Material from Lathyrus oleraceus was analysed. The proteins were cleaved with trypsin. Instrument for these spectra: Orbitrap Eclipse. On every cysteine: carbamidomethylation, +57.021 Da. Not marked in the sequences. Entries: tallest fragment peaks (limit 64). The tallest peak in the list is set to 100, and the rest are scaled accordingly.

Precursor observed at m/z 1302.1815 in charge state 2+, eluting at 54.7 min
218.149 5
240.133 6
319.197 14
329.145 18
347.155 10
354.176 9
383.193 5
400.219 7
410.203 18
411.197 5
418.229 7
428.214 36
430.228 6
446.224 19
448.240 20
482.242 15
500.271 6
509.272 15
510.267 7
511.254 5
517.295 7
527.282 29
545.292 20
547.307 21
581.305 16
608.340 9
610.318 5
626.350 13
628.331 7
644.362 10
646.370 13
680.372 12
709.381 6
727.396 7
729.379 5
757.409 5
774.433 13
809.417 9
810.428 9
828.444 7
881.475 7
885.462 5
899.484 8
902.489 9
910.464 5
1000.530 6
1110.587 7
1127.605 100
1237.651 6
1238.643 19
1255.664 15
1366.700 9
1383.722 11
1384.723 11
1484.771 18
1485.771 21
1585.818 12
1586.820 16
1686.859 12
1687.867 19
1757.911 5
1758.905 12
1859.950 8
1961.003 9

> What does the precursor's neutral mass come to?
Take the m/z, subtract 1.00728, multiply what remains by 2, and you get 2602.348 Da.

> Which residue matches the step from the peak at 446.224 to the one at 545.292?
Between the peaks lies a gap of 99.068, matching valine (V), for which the residue mass is 99.068.

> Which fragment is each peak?
y2 +AK = 218.149, y3 +T = 319.197, y4 +E = 448.240, y5 +V = 547.307, y7 +QV = 774.433, y8 +Q = 902.489, y10 +PQ = 1127.605, y11 +Q = 1255.664, y12 +Q = 1383.722, y13 +T = 1484.771, y14 +T = 1585.818, y15 +T = 1686.859, y16 +A = 1757.911, b4 = 347.155, b5 +V = 446.224, b6 +V = 545.292, b7 +V = 644.362, y4-18 = 430.228, y7-17 = 757.409, y8-17 = 885.462, y10-17 = 1110.587, y11-18 = 1237.651, y11-17 = 1238.643, y12-17 = 1366.700, b4-18 = 329.145, b5-18 = 428.214, b6-18 = 527.282, b7-18 = 626.350, b8-18 = 727.396, b9-18 = 828.444, b10-18 = 899.484, b11-18 = 1000.530, a5 = 418.229, a6 = 517.295, internal-QQP = 354.176, internal-PQQQV = 581.305, internal-PQQQVV = 680.372, y12+i = 1384.723, y13+i = 1485.771, y14+i = 1586.820, y15+i = 1687.867

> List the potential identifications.
STGTVVVTTATTTQQPQQQVVETAK [99%]

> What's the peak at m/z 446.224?
m/z: 446.224 | Ion: b5 | Description: the first 5 residues (STGTV), charge 1+

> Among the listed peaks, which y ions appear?
y2, y3, y4, y5, y7, y8, y10, y11, y12, y13, y14, y15 and y16.